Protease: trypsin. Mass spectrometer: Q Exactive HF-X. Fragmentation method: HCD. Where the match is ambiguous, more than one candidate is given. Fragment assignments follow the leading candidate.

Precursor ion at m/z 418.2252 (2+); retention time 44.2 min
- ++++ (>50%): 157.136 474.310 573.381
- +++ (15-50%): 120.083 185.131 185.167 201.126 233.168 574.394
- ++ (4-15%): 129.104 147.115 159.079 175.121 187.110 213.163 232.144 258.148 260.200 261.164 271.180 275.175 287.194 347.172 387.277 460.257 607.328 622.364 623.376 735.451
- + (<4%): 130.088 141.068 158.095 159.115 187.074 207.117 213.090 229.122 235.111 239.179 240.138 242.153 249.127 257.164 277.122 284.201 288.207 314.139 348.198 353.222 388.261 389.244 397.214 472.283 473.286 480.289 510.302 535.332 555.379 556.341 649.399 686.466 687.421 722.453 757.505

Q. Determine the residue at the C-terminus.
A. It is arginine (R).

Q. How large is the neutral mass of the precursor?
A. M = (m/z − 1.00728) × 2 = 834.436 Da.

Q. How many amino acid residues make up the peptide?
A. The peptide has 7 residues.

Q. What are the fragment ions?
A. 120.083 immonium F | 158.095 y1-NH3 | 175.121 y1 | 201.126 a2 | 229.122 b2 | 232.144 y2 | 347.172 y3 | 348.198 a3 | 460.257 y4 | 607.328 y5

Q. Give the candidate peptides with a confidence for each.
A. DIFIDGR 95%

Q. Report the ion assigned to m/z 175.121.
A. At m/z 175.121 the ion is y1, which denotes the last residue (R), charge 1+.

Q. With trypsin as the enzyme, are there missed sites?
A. None.

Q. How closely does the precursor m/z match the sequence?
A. Theoretical m/z = 418.2191, thus error = +14.7 ppm.